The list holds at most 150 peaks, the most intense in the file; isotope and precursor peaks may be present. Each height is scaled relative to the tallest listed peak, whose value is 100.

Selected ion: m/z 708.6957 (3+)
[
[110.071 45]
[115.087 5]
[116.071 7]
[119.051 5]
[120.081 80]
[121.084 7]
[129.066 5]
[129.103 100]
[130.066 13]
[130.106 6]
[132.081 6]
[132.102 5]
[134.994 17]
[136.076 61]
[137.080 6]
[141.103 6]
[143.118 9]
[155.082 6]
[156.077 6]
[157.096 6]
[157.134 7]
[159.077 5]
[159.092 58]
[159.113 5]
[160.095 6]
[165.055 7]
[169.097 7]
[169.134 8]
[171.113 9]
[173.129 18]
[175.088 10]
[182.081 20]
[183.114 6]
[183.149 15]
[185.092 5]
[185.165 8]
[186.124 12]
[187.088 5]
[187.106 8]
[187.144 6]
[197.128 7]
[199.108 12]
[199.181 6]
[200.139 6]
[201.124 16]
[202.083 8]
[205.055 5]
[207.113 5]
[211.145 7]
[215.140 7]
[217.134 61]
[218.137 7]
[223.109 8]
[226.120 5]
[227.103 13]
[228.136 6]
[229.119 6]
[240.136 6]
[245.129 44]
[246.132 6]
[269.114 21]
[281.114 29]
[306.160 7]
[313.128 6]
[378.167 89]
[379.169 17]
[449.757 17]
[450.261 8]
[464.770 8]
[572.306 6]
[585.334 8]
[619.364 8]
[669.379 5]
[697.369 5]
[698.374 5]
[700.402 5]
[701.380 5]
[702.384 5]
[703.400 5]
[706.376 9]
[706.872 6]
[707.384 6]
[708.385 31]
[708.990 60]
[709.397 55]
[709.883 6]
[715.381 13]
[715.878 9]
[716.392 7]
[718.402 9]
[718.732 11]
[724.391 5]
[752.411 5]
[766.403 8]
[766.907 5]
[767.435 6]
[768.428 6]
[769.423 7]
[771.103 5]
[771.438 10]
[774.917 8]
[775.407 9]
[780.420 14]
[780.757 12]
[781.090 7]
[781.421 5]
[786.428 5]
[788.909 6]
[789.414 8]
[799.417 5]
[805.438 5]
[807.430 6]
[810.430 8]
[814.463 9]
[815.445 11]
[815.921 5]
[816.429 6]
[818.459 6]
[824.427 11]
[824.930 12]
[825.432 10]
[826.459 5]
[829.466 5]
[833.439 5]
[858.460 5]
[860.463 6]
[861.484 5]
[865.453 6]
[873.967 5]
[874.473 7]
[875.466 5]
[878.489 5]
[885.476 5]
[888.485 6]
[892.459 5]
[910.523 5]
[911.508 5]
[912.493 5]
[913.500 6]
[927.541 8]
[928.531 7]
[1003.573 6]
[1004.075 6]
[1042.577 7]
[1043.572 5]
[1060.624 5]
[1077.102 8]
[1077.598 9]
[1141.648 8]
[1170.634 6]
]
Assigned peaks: 378.167 y3, 120.081 imm(F), 159.092 imm(W), 281.114 y2, 379.169 y3+i, 715.381 b6, 824.930 b15^2+i, 824.427 b15^2, 825.432 b15^2+2i, 706.376 b13-H2O^2, 814.463 b7, 789.414 b14^2+i, 927.541 b8, 1141.648 b10, 874.473 b16^2+i, 1042.577 b9, 121.084 imm(F)+i, 888.485 y16-H2O^2, 788.909 b14^2, 816.429 b15-NH3^2+i, 160.095 imm(W)+i, 706.872 b13-H2O^2+i, 865.453 b16-NH3^2, 313.128 b3-H2O, 913.500 b17-H2O^2, 697.369 b6-H2O, 833.439 y15^2, 1043.572 b9+i, 910.523 b8-NH3, 815.921 b15-NH3^2, 873.967 b16^2, 698.374 b6-H2O+i
Match: GSWQKKVLDVSNSFAVPFD
Estimated probability: 0.99
Lower-ranked matches: none found
Mods: none | Molecular formula: C98H146N24O29 | Bonds covered: 10 of 18 | Protein: 26S proteasome non-ATPase regulatory subunit 7 (PSMD7, P51665) | Protein's organism: Homo sapiens

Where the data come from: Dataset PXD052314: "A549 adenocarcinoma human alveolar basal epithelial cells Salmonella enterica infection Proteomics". Organisms in this study: Escherichia coli and Homo sapiens. Conditions of this sample: strain: A549; material: cells. Protease treatment was omitted before the peptides were measured. Spectra were acquired by HCD fragmentation; the instrument was Orbitrap Exploris 480.